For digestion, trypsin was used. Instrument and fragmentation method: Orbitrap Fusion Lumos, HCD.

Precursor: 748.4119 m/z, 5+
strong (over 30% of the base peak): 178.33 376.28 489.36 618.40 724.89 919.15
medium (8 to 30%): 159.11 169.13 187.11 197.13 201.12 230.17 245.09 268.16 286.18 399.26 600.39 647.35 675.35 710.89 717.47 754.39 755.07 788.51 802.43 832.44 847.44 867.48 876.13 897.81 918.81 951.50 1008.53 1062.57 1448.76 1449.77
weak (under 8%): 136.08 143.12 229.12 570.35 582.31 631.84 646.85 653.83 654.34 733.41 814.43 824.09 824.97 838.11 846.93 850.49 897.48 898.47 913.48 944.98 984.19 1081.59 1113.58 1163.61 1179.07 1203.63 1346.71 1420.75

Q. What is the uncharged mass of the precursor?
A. A neutral mass of 3737.023 Da follows from (m/z − 1.00728) × 5.

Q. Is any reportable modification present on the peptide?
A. Yes. The peptide carries the following: oxidation on M16, a TMT 6/10/11-plex tag on K19 and a TMT 6/10/11-plex tag on K30.

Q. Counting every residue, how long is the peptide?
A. Number of residues: 30.

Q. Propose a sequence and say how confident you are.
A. SVVLMSHLGRPDGVPM(+15.99)PDK(+229.16)YSLEPVAVELK(+229.16)
Estimated probability: 95%

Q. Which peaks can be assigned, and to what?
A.
y1 +K(+229.16)	376.28
y2 +L	489.36
y3 +E	618.40
y4 +V	717.47
y5 +A	788.51
b2 +SV	187.11
b3 +V	286.18
b4 +L	399.26
b7 +MSH	754.39
b8 +L	867.48
b12(2+)	646.85
b13(2+) +G	675.35
b14 +V	1448.76
b14(2+)	724.89
b16(2+) +PM(+15.99)	846.93
b21(3+)	838.11
b23(3+) +LE	918.81
b25(3+) +PV	984.19
y3-18	600.39
b3-18	268.16
a2	159.11
int(VP-28)	169.13
int(VP)	197.13
int(SL)	201.12
int(VE)	229.12
int(PM(+15.99))	245.09
int(PDK(+229.16))	570.35
int(PDK(+229.16)Y)	733.41
int(PM(+15.99)PDK(+229.16))	814.43
imm Y	136.08
cleaved tag	230.17
b16(2+) iso1	847.44
b23(3+) iso1	919.15
b14 iso1	1449.77

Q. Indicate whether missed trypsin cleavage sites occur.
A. The missed-cleavage count is 1, with no cut after K19.

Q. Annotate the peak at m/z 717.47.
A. m/z 717.47 is labelled y4, which refers to the last 4 residues (VELK), charge 1+.

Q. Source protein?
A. Phosphoglycerate kinase 1 (PGK1, P00558), residues 57 to 86.